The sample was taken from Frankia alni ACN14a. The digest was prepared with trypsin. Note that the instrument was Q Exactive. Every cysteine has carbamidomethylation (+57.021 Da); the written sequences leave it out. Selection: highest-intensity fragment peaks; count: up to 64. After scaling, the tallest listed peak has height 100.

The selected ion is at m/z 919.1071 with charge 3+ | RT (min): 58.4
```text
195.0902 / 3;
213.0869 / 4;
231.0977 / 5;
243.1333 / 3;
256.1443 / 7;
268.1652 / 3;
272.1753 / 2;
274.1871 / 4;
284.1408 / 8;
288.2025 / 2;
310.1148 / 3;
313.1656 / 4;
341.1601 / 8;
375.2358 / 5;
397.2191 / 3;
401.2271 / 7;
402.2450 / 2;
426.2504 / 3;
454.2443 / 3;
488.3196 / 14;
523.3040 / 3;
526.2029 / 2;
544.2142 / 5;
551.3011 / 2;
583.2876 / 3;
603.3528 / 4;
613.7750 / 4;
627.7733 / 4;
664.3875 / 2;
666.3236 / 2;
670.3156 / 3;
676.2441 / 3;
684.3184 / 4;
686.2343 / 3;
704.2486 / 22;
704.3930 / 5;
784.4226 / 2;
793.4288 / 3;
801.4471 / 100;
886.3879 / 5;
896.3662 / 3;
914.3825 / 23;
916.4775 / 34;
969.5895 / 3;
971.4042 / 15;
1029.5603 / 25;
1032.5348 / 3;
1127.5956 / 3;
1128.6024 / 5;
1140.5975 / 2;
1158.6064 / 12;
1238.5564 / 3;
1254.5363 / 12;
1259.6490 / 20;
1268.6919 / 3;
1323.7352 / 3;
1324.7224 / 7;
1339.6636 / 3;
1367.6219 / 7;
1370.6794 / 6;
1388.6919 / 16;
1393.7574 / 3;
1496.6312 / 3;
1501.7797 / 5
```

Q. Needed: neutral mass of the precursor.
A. 2754.299 Da, i.e. (m/z − 1.00728) × 3.

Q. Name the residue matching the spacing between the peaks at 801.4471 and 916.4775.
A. The spacing comes out at 115.0304. That corresponds to aspartate (D), residue mass 115.0269.

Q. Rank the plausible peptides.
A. GHDSFCPIGPWIETELDPTDLSIR, 99%

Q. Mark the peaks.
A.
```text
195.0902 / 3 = b2;
213.0869 / 4 = internal DP;
231.0977 / 5 = internal ET;
243.1333 / 3 = internal IE;
256.1443 / 7 = internal PW-28;
268.1652 / 3 = internal PIG;
272.1753 / 2 = unassigned;
274.1871 / 4 = unassigned;
284.1408 / 8 = internal PW;
288.2025 / 2 = y2;
310.1148 / 3 = b3;
313.1656 / 4 = unassigned;
341.1601 / 8 = internal GPW;
375.2358 / 5 = y3;
397.2191 / 3 = unassigned;
401.2271 / 7 = y7^2+;
402.2450 / 2 = unassigned;
426.2504 / 3 = unassigned;
454.2443 / 3 = internal IGPW;
488.3196 / 14 = y4;
523.3040 / 3 = unassigned;
526.2029 / 2 = b5-18;
544.2142 / 5 = b5;
551.3011 / 2 = internal PIGPW;
583.2876 / 3 = unassigned;
603.3528 / 4 = y5;
613.7750 / 4 = unassigned;
627.7733 / 4 = b11^2+;
664.3875 / 2 = unassigned;
666.3236 / 2 = unassigned;
670.3156 / 3 = unassigned;
676.2441 / 3 = unassigned;
684.3184 / 4 = b12^2+;
686.2343 / 3 = b6-18;
704.2486 / 22 = b6;
704.3930 / 5 = y6;
784.4226 / 2 = y7-17;
793.4288 / 3 = unassigned;
801.4471 / 100 = y7;
886.3879 / 5 = a8;
896.3662 / 3 = b8-18;
914.3825 / 23 = b8;
916.4775 / 34 = y8;
969.5895 / 3 = unassigned;
971.4042 / 15 = b9;
1029.5603 / 25 = y9;
1032.5348 / 3 = unassigned;
1127.5956 / 3 = unassigned;
1128.6024 / 5 = unassigned;
1140.5975 / 2 = y10-18;
1158.6064 / 12 = y10;
1238.5564 / 3 = unassigned;
1254.5363 / 12 = b11;
1259.6490 / 20 = y11;
1268.6919 / 3 = unassigned;
1323.7352 / 3 = unassigned;
1324.7224 / 7 = unassigned;
1339.6636 / 3 = unassigned;
1367.6219 / 7 = b12;
1370.6794 / 6 = y12-18;
1388.6919 / 16 = y12;
1393.7574 / 3 = unassigned;
1496.6312 / 3 = unassigned;
1501.7797 / 5 = y13
```

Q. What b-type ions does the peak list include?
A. b2, b3, b5, b6, b8, b9, b11 and b12.

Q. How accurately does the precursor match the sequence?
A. Taking 919.1059 as the calculated m/z, the error equals +1.3 ppm.